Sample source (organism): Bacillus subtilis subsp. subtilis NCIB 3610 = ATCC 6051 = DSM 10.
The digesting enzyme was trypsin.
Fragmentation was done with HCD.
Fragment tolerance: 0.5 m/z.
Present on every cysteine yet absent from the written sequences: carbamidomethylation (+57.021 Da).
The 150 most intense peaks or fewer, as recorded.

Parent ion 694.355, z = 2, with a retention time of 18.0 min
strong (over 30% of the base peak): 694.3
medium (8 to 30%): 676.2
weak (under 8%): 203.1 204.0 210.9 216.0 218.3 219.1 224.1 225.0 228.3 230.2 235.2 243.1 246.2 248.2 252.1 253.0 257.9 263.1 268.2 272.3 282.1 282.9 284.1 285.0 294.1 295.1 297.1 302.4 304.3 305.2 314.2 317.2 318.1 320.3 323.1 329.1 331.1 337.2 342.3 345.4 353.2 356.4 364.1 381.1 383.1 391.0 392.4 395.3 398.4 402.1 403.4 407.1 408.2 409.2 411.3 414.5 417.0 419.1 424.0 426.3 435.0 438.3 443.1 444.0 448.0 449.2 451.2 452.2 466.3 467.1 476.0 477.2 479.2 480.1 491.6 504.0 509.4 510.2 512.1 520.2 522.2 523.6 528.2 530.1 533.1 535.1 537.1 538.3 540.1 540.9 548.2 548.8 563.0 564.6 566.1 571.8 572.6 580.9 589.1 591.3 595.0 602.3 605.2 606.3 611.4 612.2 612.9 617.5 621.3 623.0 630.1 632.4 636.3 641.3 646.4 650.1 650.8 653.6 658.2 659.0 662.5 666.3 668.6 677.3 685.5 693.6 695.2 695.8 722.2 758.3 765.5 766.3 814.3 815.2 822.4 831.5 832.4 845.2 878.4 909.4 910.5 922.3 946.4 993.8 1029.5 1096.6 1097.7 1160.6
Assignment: VQNHSGVTVAM(+15.99)TK [99%]
Mods: oxidation on M11
Elemental formula: C57H98N18O20S
Theoretical neutral mass: 1386.6925 Da
Matched intensity: 10%
Backbone bonds with an ion: 8 of 12
Protein match: Serine-protein kinase RsbW (rsbW, P17904)
Residues the ladder does not order: V1-Q2, G6-V7, T8-V9, T12-K13
Matched peaks:
b2 228.3
y2 248.2
a3 314.2
b3 342.3
y3 395.3
a4 451.2
y4 466.3
y4 isotope 467.1
b4 479.2
a5 538.3
b5-H2O 548.2
b5 566.1
b6-NH3 606.3
y6 666.3
precursor-H2O 2+ 685.5
y8 822.4
y9 909.4
y9 isotope 910.5
y11 1160.6